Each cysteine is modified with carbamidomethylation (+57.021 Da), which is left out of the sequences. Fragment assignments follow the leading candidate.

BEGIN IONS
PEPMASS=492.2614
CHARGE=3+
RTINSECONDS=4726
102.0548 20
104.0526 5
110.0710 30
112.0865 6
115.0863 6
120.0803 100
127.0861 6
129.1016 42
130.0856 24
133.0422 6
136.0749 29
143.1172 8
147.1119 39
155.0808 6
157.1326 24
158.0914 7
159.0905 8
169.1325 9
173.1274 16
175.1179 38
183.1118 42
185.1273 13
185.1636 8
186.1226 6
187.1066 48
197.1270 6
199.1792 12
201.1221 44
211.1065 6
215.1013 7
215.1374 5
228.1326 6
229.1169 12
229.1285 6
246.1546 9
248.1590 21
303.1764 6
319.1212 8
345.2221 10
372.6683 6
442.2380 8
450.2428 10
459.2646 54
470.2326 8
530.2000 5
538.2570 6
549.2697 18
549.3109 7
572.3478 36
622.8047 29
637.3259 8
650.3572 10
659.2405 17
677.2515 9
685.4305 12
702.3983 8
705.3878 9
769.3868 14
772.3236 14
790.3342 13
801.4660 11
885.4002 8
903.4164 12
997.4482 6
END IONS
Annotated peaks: 459.2646 (y4), 175.1179 (y1), 572.3478 (y5), 102.0548 (a1), 659.2405 (b5-H2O), 772.3236 (b6-H2O), 790.3342 (b6), 685.4305 (y6), 903.4164 (b7), 345.2221 (y3), 246.1546 (y2), 677.2515 (b5), 442.2380 (y4-NH3), 885.4002 (b7-H2O), 158.0914 (y1-NH3), 112.0865 (immonium R-NH3), 229.1285 (y2-NH3), 104.0526 (immonium M), 530.2000 (b4-H2O)
Likeliest peptide: EM[Oxidation]DREILINVAR
Confidence: firm
Modified residues: oxidation on M2
Molecular formula: C61H107N19O21S
Theoretical neutral mass: 1473.7610 Da
Cleavages seen: 7 of 11
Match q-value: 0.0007
Measured neutral mass: 1473.762 Da

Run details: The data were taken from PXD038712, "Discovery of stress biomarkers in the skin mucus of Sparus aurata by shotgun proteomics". The sample is from Sparus aurata. Sample conditions: material: skin mucus; treatment: hypoxia. Protease used: trypsin. Which instrument? Q Exactive.